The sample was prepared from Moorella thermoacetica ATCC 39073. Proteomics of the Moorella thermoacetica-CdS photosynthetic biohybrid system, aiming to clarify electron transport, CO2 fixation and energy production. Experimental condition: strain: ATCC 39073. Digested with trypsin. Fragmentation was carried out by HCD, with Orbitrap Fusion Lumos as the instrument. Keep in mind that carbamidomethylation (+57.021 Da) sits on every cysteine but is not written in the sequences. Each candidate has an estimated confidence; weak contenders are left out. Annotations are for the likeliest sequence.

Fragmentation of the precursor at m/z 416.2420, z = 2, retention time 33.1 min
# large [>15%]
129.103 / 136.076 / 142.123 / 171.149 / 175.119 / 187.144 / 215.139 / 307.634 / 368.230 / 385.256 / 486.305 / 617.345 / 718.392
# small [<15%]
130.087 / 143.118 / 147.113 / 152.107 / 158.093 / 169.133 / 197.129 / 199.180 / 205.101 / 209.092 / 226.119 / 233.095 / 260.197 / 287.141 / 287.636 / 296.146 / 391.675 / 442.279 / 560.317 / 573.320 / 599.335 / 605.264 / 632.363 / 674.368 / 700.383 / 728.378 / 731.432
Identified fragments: 175.12 -> y1 | 385.26 -> y3 | 486.31 -> y4 | 617.35 -> y5 | 718.39 -> y6 | 215.14 -> b2 | 158.09 -> y1-NH3 | 368.23 -> y3-NH3 | 599.34 -> y5-H2O | 700.38 -> y6-H2O | 197.13 -> b2-H2O | 187.14 -> a2 | 205.10 -> int. TM-CO | 233.10 -> int. TM
Best candidate: LTMTPIR (prob. 99%)
Elemental formula: C36H66N10O10S; Calculated monoisotopic mass: 830.4684 Da; Mass error: +1.2 ppm; Intensity explained: 56%; Bond coverage: 5 of 6; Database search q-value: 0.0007; Neutral mass: 830.469 Da